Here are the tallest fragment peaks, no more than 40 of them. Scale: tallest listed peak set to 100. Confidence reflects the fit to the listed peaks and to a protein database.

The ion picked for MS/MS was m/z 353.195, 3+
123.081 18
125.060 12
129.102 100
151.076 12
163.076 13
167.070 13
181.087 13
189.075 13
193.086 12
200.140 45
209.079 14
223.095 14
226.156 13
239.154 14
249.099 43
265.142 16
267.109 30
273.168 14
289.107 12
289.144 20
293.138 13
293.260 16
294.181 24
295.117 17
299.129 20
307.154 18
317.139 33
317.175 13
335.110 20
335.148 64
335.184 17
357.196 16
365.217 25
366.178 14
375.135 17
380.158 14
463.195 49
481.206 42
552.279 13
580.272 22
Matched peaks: y2+ = 294.181; y3+ = 365.217; b2+ = 267.109; b3+ = 366.178; b4+ = 481.206; b5+ = 580.272; b2-H2O+ = 249.099; b4-H2O+ = 463.195; a5+ = 552.279
Candidate peptides:
1) EHVDVIAKF | 99%
Elemental formula: C49H76N12O14
Calculated monoisotopic mass: 1056.5604 Da
Matched intensity: 29%
Bonds covered: 6 of 8
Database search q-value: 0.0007
Species: Homo sapiens
Measured neutral mass: 1056.563 Da

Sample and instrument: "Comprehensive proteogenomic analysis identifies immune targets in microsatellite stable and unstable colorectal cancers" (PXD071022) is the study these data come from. Sample origin: Homo sapiens. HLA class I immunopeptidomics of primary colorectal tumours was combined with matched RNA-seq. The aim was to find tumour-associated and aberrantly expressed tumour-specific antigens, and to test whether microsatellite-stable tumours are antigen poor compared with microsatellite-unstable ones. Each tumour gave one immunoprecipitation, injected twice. Frozen tumour tissue was homogenised and lysed in CHAPS. MHC I complexes were immunoprecipitated with W6/32, eluted with acid and peptides desalted on C18 stage tips. Runs used a nanoLC Aurora 25 cm C18 column with a 106 min gradient on an Orbitrap Ascend in DDA mode. Sample details: material: primary tumor tissue (colon); clinical group: colorectal adenocarcinoma; extract: HLA class I peptides (W6/32 immunoprecipitation). These are peptides measured without any protease digest. Mass spectrometer used: Orbitrap Ascend.